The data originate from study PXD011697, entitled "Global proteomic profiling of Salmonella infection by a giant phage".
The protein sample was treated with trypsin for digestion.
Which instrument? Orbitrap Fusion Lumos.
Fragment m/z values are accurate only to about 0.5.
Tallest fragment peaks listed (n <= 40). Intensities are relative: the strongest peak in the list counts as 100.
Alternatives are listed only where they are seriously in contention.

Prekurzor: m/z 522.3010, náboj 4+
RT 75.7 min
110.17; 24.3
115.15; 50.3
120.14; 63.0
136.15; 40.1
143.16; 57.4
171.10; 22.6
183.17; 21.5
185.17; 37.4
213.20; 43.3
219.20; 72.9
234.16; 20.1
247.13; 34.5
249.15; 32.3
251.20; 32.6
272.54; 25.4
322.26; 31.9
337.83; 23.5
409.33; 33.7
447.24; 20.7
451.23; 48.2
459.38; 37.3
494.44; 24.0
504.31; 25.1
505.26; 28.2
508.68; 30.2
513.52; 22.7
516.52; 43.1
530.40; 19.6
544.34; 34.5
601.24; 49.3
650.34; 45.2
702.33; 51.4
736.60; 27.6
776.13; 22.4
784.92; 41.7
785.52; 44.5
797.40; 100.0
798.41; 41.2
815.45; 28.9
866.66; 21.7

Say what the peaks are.
447.24	y5
544.34	y6 +P
601.24	y7 +G
702.33	y8 +T
815.45	y9 +L
736.60	y15++
784.92	y16++ +P
866.66	y17++ +Y
143.16	b2 +AA
530.40	b10++
505.26	y11-H2O++
776.13	y16-H2O++
115.15	a2
110.17	immonium H
136.15	immonium Y

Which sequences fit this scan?
- AAVLYPHGLHVLLTGPSGVGK 99%

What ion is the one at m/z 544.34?
Assignment for m/z 544.34: y6, i.e. the last 6 residues (PSGVGK), charge 1+.

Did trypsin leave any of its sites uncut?
Count: 0.

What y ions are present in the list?
y5, y6, y7, y8, y9, y15, y16 and y17.

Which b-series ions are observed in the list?
b2 and b10.